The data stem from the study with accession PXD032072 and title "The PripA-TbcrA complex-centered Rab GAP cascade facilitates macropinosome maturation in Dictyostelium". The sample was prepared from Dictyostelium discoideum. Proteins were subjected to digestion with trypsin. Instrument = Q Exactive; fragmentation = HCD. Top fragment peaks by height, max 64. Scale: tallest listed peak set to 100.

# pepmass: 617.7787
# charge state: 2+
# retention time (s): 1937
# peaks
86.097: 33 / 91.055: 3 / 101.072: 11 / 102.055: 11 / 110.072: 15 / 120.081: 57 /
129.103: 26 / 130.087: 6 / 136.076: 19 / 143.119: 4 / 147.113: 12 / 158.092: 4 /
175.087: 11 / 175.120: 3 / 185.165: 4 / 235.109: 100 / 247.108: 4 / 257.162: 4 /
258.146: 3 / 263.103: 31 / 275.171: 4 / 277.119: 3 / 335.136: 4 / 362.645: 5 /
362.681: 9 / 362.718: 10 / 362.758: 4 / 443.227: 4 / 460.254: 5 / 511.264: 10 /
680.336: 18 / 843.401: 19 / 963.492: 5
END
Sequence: DFEYGYNAQK
Est. probability: 99%
Not ruled out: -
Mods: none; Chemical formula: C56H75N13O19; Theoretical neutral mass: 1233.5302 Da; Error: +10.2 ppm; Taxon: Dictyostelium discoideum; Neutral mass: 1233.543 Da; Order not fixed by the main ion series: D1-F2, G5-Y6, N7-A8
Fragment ions:
101.072: immonium Q
102.055: immonium E
120.081: immonium F
129.103: y1-18
130.087: y1-17
136.076: immonium Y
147.113: y1
235.109: a2
257.162: y2-18
258.146: y2-17
263.103: b2
275.171: y2
277.119: int FE
335.136: int GYN
443.227: y4-17
460.254: y4
680.336: y6
843.401: y7